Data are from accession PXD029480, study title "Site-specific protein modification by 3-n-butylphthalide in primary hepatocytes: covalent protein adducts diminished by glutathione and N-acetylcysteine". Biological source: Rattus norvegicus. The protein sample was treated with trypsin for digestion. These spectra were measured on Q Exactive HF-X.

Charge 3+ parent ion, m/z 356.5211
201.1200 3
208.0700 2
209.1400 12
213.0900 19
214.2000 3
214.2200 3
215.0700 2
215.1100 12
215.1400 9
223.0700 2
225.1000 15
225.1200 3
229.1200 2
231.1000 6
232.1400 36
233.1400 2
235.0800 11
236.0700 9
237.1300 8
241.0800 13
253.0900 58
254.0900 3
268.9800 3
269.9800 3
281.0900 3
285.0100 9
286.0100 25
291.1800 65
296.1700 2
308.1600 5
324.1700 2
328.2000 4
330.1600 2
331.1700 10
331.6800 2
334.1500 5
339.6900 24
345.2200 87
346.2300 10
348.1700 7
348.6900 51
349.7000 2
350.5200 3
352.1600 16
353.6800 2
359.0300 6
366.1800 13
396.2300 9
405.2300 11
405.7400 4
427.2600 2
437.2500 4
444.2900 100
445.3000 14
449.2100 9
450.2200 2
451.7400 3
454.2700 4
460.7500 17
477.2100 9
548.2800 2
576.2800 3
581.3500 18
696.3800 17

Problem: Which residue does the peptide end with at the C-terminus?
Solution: That is arginine (R).

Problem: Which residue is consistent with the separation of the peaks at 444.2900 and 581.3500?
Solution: Difference 137.0600, in line with histidine (H) (residue mass 137.0589).

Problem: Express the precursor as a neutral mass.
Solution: 1066.541 Da, i.e. (m/z − 1.00728) × 3.

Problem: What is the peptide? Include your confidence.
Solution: EEIDHVIGR
How sure: 99%

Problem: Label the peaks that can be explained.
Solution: 215.11 = y2-NH3; 231.10 = a2; 232.14 = y2; 241.08 = b2-H2O; 253.09 = internal-DH; 291.18 = y5++; 328.20 = y3-NH3; 339.69 = y6-H2O++; 345.22 = y3; 348.69 = y6++; 350.52 = precursor-H2O+++; 352.16 = internal-DHV; 396.23 = y7-H2O++; 405.23 = y7++; 427.26 = y4-NH3; 444.29 = y4; 460.75 = y8-H2O++; 581.35 = y5; 696.38 = y6